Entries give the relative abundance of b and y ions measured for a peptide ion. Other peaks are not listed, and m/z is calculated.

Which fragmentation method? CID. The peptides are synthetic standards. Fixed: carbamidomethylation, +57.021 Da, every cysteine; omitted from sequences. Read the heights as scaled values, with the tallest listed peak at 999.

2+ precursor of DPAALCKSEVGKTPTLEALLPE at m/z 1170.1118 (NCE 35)
355.16	20	b4
468.25	50	b5
628.28	50	b6
756.37	20	b7
784.45	10	y7
834.93	20	b16²⁺
843.40	20	b8
885.49	20	y8
899.46	30	b17²⁺
934.97	50	b18²⁺
972.45	60	b9
982.55	120	y9
991.52	260	b19²⁺
993.03	50	y18²⁺
1028.55	10	y19²⁺
1048.06	999	b20²⁺
1064.07	20	y20²⁺
1071.51	170	b10
1083.59	10	y10
1096.59	30	b21²⁺
1112.60	270	y21²⁺
1128.54	30	b11
1256.63	80	b12
1268.71	40	y12
1357.68	70	b13
1367.78	20	y13
1496.82	10	y14
1555.78	20	b15
1583.85	30	y15
1668.86	20	b16
1797.91	10	b17
1982.03	10	b19

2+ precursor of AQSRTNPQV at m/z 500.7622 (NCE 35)
200.10	70	b2
343.20	370	y3
378.19	70	b7²⁺
442.22	999	b8²⁺
443.24	330	b4
457.24	20	y4
465.24	10	y8²⁺
544.28	30	b5
558.29	10	y5
658.33	509	b6
755.38	20	b7
801.42	140	y7
883.44	10	b8

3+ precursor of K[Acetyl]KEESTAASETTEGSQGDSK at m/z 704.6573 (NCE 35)
234.14	90	y2
299.21	50	b2
311.15	30	y6²⁺
322.67	10	b5²⁺
349.17	90	y3
373.19	10	b6²⁺
404.18	30	y8²⁺
406.19	240	y4
408.71	30	b7²⁺
428.25	20	b3
444.23	70	b8²⁺
454.70	40	y9²⁺
487.74	100	b9²⁺
505.23	110	y10²⁺
534.25	220	y5
552.26	220	b10²⁺
557.29	60	b4
569.75	10	y11²⁺
602.79	470	b11²⁺
613.26	40	y12²⁺
621.28	280	y6
644.33	220	b5
648.78	70	y13²⁺
653.31	320	b12²⁺
678.31	999	y7
684.30	120	y14²⁺
717.83	370	b13²⁺
745.37	120	b6
746.34	300	b14²⁺
789.86	140	b15²⁺
807.35	400	y8
816.41	70	b7
853.89	330	b16²⁺
882.40	130	b17²⁺
887.45	140	b8
907.38	30	y18²⁺
908.40	380	y9
939.91	350	b18²⁺
974.48	160	b9
983.43	100	b19²⁺
1009.44	280	y10
1103.52	120	b10
1138.49	90	y11
1204.57	80	b11
1225.52	40	y12
1296.56	20	y13
1305.62	10	b12

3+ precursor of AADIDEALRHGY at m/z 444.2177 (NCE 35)
143.08	50	b2
182.08	10	y1
258.11	30	b3
423.22	30	y7²⁺
480.73	120	y8²⁺
537.27	90	y9²⁺
594.79	999	y10²⁺
630.30	130	y11²⁺

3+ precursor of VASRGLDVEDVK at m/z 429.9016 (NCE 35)
147.11	20	y1
171.11	90	b2
245.63	20	y4²⁺
246.18	360	y2
292.68	20	b6²⁺
295.16	30	y5²⁺
350.19	60	b7²⁺
352.68	20	y6²⁺
361.21	20	y3
399.73	30	b8²⁺
409.22	30	y7²⁺
414.25	10	b4
464.25	40	b9²⁺
490.25	80	y4
515.78	10	y9²⁺
521.76	400	b10²⁺
559.30	999	y10²⁺
584.35	40	b6
589.32	60	y5
594.81	639	y11²⁺
699.38	60	b7
704.35	50	y6
798.45	30	b8

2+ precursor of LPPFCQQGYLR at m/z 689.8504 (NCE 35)
211.14	20	b2
288.20	10	y2
451.27	10	y3
455.27	10	b4
508.29	30	y4
536.26	10	y8²⁺
584.78	390	y9²⁺
615.30	30	b5
633.31	999	y10²⁺
636.35	40	y5
743.35	10	b6
764.40	30	y6
871.41	20	b7
924.44	50	y7
1071.50	20	y8
1091.50	10	b9
1168.56	290	y9
1204.58	10	b10

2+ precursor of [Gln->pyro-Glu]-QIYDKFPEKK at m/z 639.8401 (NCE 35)
275.21	400	y2
388.19	60	b3
388.74	390	y6²⁺
389.69	40	b6²⁺
404.25	40	y3
446.25	100	y7²⁺
501.30	939	y4
502.74	360	b8²⁺
503.21	170	b4
527.78	290	y8²⁺
566.79	40	b9²⁺
584.32	20	y9²⁺
631.31	999	b5
648.37	390	y5
776.47	559	y6
778.38	889	b6
875.43	40	b7
891.49	150	y7
1004.47	829	b8
1054.56	30	y8
1132.57	559	b9

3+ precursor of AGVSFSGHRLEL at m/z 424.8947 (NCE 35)
129.07	30	b2
132.10	10	y1
228.13	60	b3
315.17	30	b4
362.71	20	y6²⁺
374.23	10	y3
406.22	70	y7²⁺
479.76	210	y8²⁺
506.77	20	b10²⁺
523.27	849	y9²⁺
571.29	120	b11²⁺
572.81	999	y10²⁺
601.32	529	y11²⁺
606.29	20	b7

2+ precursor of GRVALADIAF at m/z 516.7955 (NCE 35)
166.09	160	y1
237.12	180	y2
350.21	20	y3
384.24	70	b4
398.74	240	b8²⁺
434.26	999	b9²⁺
465.23	50	y4
497.32	40	b5
536.27	20	y5
568.36	90	b6
683.38	70	b7
796.47	370	b8
867.50	400	b9

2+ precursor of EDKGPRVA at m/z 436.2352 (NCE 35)
189.12	30	y2
245.08	20	b2
314.20	749	y6²⁺
342.18	20	b6²⁺
345.22	20	y3
371.71	519	y7²⁺
373.17	50	b3
391.71	190	b7²⁺
430.19	30	b4
442.28	190	y4
499.30	999	y5
627.39	60	y6
683.35	10	b6
742.42	10	y7

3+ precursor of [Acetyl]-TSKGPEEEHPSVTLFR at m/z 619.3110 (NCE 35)
322.19	10	y2
359.19	10	b3
410.24	270	y7²⁺
416.21	20	b4
435.27	20	y3
478.77	50	y8²⁺
519.23	260	b9²⁺
536.32	80	y4
543.29	190	y9²⁺
567.76	10	b10²⁺
607.81	210	y10²⁺
611.27	10	b11²⁺
635.39	70	y5
642.31	20	b6
660.81	10	b12²⁺
672.33	10	y11²⁺
720.86	240	y12²⁺
722.42	150	y6
749.37	999	y13²⁺
771.35	40	b7
813.42	70	y14²⁺
819.47	639	y7
856.93	30	y15²⁺
900.39	60	b8
956.53	30	y8
1037.45	100	b9
1085.57	10	y9

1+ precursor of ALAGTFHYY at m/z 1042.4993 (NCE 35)
345.14	10	y2
482.20	190	y3
561.30	20	b6
629.27	60	y4
698.36	460	b7
730.32	40	y5
787.34	110	y6
858.38	170	y7
861.43	999	b8
971.46	10	y8